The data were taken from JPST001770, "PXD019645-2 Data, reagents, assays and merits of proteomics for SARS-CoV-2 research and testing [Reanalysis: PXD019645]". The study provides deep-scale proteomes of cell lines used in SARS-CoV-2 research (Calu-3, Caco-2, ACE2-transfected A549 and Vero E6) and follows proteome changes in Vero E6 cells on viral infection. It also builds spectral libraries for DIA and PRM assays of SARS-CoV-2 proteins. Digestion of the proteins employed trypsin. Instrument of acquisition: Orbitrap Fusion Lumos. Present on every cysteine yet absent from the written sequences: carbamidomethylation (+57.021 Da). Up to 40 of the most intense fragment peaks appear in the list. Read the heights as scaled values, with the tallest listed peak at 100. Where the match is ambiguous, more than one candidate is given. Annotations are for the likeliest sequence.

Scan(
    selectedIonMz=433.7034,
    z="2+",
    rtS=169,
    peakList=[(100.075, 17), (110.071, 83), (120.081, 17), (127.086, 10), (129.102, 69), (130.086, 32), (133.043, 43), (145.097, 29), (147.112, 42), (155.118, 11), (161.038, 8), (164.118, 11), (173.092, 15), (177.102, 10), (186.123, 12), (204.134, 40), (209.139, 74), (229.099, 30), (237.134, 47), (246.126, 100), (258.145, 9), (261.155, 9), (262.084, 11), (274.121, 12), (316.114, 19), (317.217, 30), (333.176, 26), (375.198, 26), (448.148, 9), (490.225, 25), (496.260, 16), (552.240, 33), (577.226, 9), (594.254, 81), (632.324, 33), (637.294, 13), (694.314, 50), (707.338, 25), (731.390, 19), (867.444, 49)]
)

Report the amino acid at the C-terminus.
The residue is lysine (K).

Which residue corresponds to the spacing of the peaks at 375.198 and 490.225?
Peak-to-peak difference 115.027; matches aspartate (D), residue mass 115.027.

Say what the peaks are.
147.112 y1+ +K, 261.155 y2+ +N, 375.198 y4+ +GG, 490.225 y5+ +D, 637.294 y6+ +F, 694.314 y7+ +G, 173.092 b2+ +AT, 129.102 y1-H2O+, 130.086 y1-NH3+, 145.097 a2+, 120.081 imm(F)

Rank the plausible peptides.
1) ATGFDGGNK: 0.99

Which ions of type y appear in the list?
y1, y2, y4, y5, y6 and y7.

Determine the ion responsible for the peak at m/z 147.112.
The peak at m/z 147.112 belongs to y1+, i.e. the last residue (K), charge 1+.

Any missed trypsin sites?
The peptide contains none.

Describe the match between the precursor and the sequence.
That is an error of -0.9 ppm, since the calculated m/z is 433.7038.